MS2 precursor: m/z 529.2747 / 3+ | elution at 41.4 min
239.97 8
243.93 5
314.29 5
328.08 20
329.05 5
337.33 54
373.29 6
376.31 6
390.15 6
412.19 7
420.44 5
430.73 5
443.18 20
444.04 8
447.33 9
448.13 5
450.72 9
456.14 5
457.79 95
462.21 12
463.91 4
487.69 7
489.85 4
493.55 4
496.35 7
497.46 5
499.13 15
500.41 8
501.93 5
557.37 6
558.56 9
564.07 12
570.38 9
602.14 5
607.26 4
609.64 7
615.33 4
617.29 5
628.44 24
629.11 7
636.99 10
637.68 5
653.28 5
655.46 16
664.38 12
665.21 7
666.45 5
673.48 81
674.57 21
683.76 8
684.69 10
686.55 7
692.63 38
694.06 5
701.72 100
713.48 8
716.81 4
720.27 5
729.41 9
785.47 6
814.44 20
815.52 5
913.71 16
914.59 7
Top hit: ALEQEDKVPEGKDK (very strong)
Mods: none
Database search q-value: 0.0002
Residues the ladder does not order: A1-L2, Q4-D6, P9-E10, G11-K14
Ions assigned: {"b3": 314.29, "y6 2+": 337.33, "y3-NH3": 373.29, "y4": 447.33, "y8 2+": 450.72, "y10-H2O 2+": 564.07, "b10 2+": 570.38, "y11 2+": 636.99, "y6-H2O": 655.46, "y6": 673.48, "y6 M+1": 674.57, "y12-H2O 2+": 692.63, "y12 2+": 701.72, "b7": 814.44, "b7 M+1": 815.52, "b8": 913.71, "b8 M+1": 914.59}

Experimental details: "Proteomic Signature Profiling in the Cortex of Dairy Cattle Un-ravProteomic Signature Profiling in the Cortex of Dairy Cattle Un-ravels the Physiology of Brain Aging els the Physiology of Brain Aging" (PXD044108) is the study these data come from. organism=Bos taurus. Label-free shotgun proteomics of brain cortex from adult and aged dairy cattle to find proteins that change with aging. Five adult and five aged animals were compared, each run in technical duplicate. Recorded for this sample: material: brain cortex; health: healthy; treatment: aged (16-24 years). Digested with trypsin. Recorded with CID fragmentation (instrument: LTQ Orbitrap). Fragment masses are of low resolution, good to about 0.5 m/z.